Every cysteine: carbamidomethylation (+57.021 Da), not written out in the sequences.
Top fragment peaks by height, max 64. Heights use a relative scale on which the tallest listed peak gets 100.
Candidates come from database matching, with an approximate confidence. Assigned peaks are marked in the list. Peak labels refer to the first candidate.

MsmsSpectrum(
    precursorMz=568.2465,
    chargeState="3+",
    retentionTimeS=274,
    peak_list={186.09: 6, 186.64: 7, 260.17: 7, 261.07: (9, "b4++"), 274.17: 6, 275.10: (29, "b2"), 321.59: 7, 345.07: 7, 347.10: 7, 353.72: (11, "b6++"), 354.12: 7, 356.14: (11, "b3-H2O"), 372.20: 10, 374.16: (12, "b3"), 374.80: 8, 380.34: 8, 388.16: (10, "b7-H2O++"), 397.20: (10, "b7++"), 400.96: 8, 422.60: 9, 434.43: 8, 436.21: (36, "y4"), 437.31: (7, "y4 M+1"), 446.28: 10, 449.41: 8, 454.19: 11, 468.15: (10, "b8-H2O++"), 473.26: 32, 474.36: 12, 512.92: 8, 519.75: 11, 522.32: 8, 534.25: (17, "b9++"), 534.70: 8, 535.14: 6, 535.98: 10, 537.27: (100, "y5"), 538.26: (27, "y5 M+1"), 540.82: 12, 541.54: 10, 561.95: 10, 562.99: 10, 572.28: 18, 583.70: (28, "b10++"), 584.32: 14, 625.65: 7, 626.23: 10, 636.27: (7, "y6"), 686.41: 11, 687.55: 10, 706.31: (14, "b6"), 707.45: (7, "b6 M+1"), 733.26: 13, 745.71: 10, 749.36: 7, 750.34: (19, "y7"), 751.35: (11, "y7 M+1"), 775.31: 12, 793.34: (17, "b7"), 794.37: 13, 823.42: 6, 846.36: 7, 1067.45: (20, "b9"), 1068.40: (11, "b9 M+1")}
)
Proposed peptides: {"HHVM[Oxidation]QGSCNVTGM[Oxidation]GR": "confident"}
Modifications: oxidation on M4 and oxidation on M13; Molecular formula: C65H107N25O23S3; Precursor error: +2.5 ppm; Bonds covered: 9 of 14; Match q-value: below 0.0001; Protein: Glyceraldehyde-3-phosphate dehydrogenase (NAD(P)(+)) (Phosphorylating) (Nmar_0831, A9A5L6); Residues: 135-149; Taxon: Nitrosopumilus maritimus; Measured neutral mass: 1701.718 Da

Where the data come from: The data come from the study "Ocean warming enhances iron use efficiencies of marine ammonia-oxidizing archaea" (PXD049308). The sample was sourced from Nitrosopumilus maritimus SCM1. The peptides come from proteins digested with trypsin. The mass spectrometer used for acquisition was Orbitrap Fusion. Fragment masses are of low resolution, good to about 0.5 m/z.